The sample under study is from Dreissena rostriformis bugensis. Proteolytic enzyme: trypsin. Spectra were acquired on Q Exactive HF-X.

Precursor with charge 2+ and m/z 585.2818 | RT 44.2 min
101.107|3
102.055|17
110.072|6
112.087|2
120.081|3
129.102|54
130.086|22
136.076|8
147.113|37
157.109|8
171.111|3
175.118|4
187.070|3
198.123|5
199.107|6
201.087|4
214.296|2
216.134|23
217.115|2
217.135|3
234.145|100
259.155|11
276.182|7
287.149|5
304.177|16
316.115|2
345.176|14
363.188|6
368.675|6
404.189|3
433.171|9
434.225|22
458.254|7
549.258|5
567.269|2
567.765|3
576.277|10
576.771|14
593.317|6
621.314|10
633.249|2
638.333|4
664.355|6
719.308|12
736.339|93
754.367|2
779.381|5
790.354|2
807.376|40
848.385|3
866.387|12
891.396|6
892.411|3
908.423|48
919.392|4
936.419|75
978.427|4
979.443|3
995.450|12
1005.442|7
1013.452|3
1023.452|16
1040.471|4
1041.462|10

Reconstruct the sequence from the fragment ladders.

With a charge of 2+, the precursor at m/z 585.2818 amounts to 1168.549 Da as a neutral molecule.

y series, C-terminal end first, starting from the mass of water plus a proton (19.018):
y1 147.113: +128.095 = K
y2 234.145: +87.032 = S
y3 363.188: +129.043 = E
y4 434.225: +71.037 = A
y(n) 866.387: +432.162 = residues not identified by this step
y(n) 1013.452: +147.065 = F
Difference between MH+ and the last y ion: 156.10 = R

b ions in order from the N-terminus, measured from a proton (1.007):
b2 304.177: +303.170 = a gap that could be F + R
b4 458.254: +154.077 = a gap that could be G + P
b5 621.314: +163.060 = Y
b6 736.339: +115.025 = D
b7 807.376: +71.037 = A
b8 936.419: +129.043 = E
b9 1023.452: +87.033 = S
What remains between the final b ion and the whole peptide (MH+, less water)? 128.09 = K

Sequence with mass gaps: RF[154.077 Da]YDAESK.

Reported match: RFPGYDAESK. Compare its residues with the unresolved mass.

154.077 Da is PG, whose residues add up to 154.074.
Calculated mass 1168.551 Da; observed 1168.549 Da.

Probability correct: 0.99
What each peak is: imm(K) at 101.11, imm(E) at 102.06, imm(R-NH3) at 112.09, imm(F) at 120.08, y1-H2O+ at 129.10, y1-NH3+ at 130.09, imm(Y) at 136.08, y1+ at 147.11, int DA at 187.07, int AE at 201.09, y2-H2O+ at 216.13, y2-NH3+ at 217.12, y2-H2O+ isotope at 217.14, y2+ at 234.15, a2+ at 276.18, b2-NH3+ at 287.15, b2+ at 304.18, int DAE at 316.12, y3-H2O+ at 345.18, y3+ at 363.19, b6++ at 368.68, b7++ at 404.19, int PGYD at 433.17, y4+ at 434.23, b4+ at 458.25, precursor-H2O++ at 576.28, precursor-NH3++ at 576.77, a5+ at 593.32, b5+ at 621.31, int PGYDAE at 633.25, b6-NH3+ at 719.31, b6+ at 736.34, a7+ at 779.38, b7-NH3+ at 790.35, b7+ at 807.38, y8-H2O+ at 848.39, y8+ at 866.39, a8+ at 908.42, b8-NH3+ at 919.39, b8+ at 936.42, y9-H2O+ at 995.45, b9-H2O+ at 1005.44, y9+ at 1013.45, b9+ at 1023.45